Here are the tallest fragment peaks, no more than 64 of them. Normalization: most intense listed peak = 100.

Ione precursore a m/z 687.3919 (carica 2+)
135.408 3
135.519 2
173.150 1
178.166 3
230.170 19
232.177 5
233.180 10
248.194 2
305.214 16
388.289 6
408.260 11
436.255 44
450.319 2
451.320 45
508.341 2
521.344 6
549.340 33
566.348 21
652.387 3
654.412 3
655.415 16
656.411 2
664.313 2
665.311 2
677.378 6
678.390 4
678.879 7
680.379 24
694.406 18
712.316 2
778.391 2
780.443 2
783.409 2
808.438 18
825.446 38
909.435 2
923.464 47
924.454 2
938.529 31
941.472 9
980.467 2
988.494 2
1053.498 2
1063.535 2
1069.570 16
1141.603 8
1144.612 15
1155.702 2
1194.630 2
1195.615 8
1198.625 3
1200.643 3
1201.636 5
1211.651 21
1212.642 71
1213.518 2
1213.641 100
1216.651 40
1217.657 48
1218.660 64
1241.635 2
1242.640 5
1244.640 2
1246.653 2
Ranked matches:
- (+304.21)-MLGAMDK(+304.21) - moderate
Interpreted peaks: 451.320 [y1], 566.348 [y2], 825.446 [y5], 938.529 [y6], 436.255 [b1], 549.340 [b2], 808.438 [b5], 923.464 [b6], 408.260 [a1], 521.344 [a2], 780.443 [a5], 678.390 [p-H2O²⁺], 678.879 [p-NH3²⁺], 305.214 [whole tag]

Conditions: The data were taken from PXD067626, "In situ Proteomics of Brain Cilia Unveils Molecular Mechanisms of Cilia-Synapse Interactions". Sampled organism(s): Mus musculus. Recorded for this sample: extract: streptavidin-enriched biotinylated proteins; fraction: fraction 8. Digested with trypsin. The peptide ions were fragmented by HCD.